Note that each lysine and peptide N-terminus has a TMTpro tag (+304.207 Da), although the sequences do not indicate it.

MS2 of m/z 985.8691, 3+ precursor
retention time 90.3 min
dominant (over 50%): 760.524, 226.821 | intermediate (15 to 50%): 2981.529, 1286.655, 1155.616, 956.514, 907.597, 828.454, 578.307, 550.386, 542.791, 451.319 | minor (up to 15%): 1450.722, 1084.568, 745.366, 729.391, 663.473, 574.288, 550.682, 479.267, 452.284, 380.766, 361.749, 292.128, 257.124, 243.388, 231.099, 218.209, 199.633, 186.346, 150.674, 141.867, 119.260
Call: FYGGVQQAMYQTELQFPLVK (prob. 99%)
Monoisotopic mass: 2954.5861 Da; Mass error: -0.2 ppm; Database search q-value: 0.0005; Residues whose order the peaks leave open: Y2-G4, Y10-Q15
Ions assigned: y(1) = 451.319; y(2) = 550.386; y(3) = 663.473; y(4) = 760.524; y(4)++ = 380.766; y(5) = 907.597; b(1) = 452.284; b(4) = 729.391; b(5) = 828.454; b(6) = 956.514; b(7) = 1084.568; b(8) = 1155.616; b(9) = 1286.655; TE internal = 231.099; QQ internal = 257.124; YQ internal = 292.128

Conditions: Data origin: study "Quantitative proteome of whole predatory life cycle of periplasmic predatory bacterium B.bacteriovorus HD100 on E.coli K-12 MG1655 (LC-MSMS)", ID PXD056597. Derived from Bdellovibrio bacteriovorus HD100. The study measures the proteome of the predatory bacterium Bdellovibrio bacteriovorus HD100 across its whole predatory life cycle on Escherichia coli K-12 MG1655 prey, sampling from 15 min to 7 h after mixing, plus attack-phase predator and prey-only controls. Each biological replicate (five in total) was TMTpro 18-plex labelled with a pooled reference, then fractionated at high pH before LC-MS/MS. The sample: strain: HD100 and K-12 MG1655; material: cell pellet; genotype: wild type; medium: Ca/HEPES buffer. Cleavage enzyme: trypsin. The measurements were made on Orbitrap Fusion Lumos.